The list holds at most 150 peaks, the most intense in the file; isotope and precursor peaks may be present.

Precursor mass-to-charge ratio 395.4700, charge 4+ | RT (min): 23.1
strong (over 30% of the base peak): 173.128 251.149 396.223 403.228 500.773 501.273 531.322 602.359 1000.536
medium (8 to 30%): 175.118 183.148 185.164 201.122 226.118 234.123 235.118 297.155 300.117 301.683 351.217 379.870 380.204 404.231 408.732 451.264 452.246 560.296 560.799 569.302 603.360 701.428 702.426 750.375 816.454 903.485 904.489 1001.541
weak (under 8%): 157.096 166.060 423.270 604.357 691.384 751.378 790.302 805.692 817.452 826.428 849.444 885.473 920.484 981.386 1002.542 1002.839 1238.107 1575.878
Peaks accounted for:
173.128 int(SL-CO)
175.118 y1
201.122 int(SL)
235.118 int(HP)
251.149 int(LH)
300.117 int(PSD)
301.683 y5++
351.217 y6++
379.870 y10+++
380.204 y10+++ isotope
403.228 y3
404.231 y3 isotope
408.732 y7++
451.264 int(SLLH)
452.246 y8++
500.773 y9++
501.273 y9++ isotope
531.322 y4
560.296 y10-H2O++
560.799 y10-H2O++ isotope
569.302 y10++
602.359 y5
603.360 y5 isotope
701.428 y6
702.426 y6 isotope
816.454 y7
817.452 y7 isotope
885.473 y8-H2O
903.485 y8
904.489 y8 isotope
1000.536 y9
1001.541 y9 isotope
1002.542 y9 2nd isotope
Candidate: GASLLHPSDVAKVER
Conf.: near certain
Calculated monoisotopic mass: 1577.8526 Da
Matched intensity: 79%
Cleavages seen: 9 of 14
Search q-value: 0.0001
Measured neutral mass: 1577.851 Da

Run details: The proteins were cleaved with trypsin. Fragmentation: HCD; instrument: Orbitrap Fusion Lumos.